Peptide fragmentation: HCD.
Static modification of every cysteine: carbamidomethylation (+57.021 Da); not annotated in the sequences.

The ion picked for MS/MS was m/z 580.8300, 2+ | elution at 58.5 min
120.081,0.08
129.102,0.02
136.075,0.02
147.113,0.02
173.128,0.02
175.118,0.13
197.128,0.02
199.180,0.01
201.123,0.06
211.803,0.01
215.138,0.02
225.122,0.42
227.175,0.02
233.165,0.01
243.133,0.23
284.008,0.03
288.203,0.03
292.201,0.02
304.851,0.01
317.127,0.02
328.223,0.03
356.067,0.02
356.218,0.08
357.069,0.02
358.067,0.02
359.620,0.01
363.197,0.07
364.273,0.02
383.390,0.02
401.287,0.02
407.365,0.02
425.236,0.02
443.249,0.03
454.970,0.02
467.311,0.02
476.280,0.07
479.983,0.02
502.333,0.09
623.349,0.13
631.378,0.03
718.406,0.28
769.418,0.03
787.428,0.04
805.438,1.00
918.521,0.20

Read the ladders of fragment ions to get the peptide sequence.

The neutral mass is 1159.645 Da for the 2+ precursor at m/z 580.8300.

y series, read from the C-terminus, beginning at water plus a proton (19.018):
y1 175.118: +156.100 = R
y2 288.203: +113.085 = L/I
y3 401.287: +113.084 = L/I
y4 502.333: +101.046 = T
y5 631.378: +129.045 = E
y6 718.406: +87.028 = S
y7 805.438: +87.032 = S
y8 918.521: +113.083 = L/I
Gap from the last y ion to MH+: 242.13 = possibly E + L/I, or K + N (order not shown)

b ions in order from the N-terminus, measured from a proton (1.007):
b2 243.133: +242.126 = possibly E + L/I, or K + N (order not shown)
b3 356.218: +113.085 = L/I
b4 443.249: +87.031 = S

So far the sequence reads {242.126}LSSETLLR, with masses in place of the unread parts. Leu and Ile weigh the same, so both are written L.

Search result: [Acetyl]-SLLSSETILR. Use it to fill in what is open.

[Acetyl]-SL weighs 242.127, for the gap of 242.126.
The peptide's calculated mass is 1159.645 Da.

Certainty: 99%
Ions assigned: 173.128 = int LS-CO | 175.118 = y1 | 199.180 = int LL-CO | 201.123 = int LS | 215.138 = a2 | 225.122 = b2-H2O | 227.175 = int LL | 243.133 = b2 | 288.203 = y2 | 328.223 = a3 | 356.218 = b3 | 401.287 = y3 | 425.236 = b4-H2O | 443.249 = b4 | 502.333 = y4 | 631.378 = y5 | 718.406 = y6 | 787.428 = y7-H2O | 805.438 = y7 | 918.521 = y8